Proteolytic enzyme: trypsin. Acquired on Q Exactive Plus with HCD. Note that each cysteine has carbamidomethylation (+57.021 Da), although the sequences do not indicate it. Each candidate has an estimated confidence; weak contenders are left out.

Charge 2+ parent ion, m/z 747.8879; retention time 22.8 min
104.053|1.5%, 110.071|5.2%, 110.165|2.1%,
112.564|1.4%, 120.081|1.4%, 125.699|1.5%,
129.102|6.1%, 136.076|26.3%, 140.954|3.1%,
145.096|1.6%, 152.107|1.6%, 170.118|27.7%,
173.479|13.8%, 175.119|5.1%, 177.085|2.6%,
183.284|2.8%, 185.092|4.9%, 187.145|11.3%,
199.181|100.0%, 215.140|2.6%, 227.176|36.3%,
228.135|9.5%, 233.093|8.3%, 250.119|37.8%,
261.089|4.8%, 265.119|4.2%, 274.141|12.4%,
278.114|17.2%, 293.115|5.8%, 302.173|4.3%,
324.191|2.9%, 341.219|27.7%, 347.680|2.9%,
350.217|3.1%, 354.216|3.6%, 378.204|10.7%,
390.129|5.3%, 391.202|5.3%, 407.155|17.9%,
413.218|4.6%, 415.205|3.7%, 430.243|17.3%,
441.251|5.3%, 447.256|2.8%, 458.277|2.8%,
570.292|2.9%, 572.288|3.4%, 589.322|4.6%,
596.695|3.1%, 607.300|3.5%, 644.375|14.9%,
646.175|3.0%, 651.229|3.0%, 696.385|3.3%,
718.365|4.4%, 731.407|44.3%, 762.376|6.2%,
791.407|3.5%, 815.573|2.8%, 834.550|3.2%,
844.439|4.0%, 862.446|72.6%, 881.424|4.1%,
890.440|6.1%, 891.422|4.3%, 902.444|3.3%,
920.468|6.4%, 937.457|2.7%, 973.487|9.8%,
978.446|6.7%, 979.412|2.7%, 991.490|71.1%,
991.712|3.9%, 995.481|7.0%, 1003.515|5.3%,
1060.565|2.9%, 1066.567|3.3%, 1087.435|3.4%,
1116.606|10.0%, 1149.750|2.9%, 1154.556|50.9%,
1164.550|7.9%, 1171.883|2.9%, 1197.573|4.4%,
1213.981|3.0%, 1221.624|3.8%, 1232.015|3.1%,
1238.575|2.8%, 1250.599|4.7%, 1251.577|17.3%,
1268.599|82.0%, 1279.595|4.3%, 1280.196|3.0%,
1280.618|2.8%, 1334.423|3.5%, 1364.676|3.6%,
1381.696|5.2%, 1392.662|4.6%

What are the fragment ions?
immonium M 104.053
immonium Y 136.076
y2 177.085
int PS 185.092
a2 199.181
b2 227.176
int IN 228.135
int NY-28 250.119
int EM 261.089
int YE-28 265.119
y3 274.141
int NY 278.114
int YE 293.115
int SK[hydroxyisobutyryl] 302.173
b3-17 324.191
b3 341.219
int NYE 407.155
y4-17 413.218
y4 430.243
int SK[hydroxyisobutyryl]R 458.277
y5 644.375
y6 731.407
y7-18 844.439
y7 862.446
y8-18 973.487
y8 991.490
y9 1154.556
b9 1221.624
y10-17 1251.577
y10 1268.599

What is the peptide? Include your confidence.
LINYEMSK[hydroxyisobutyryl]RPSA - 90%

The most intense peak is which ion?
mz=199.181; ion=a2; description=the first 2 residues (LI), charge 1+, minus CO

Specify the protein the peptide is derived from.
Mitochondrial pyruvate carrier 1 (Mpc1, P63030), residues 98 to 109.

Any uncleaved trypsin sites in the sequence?
None.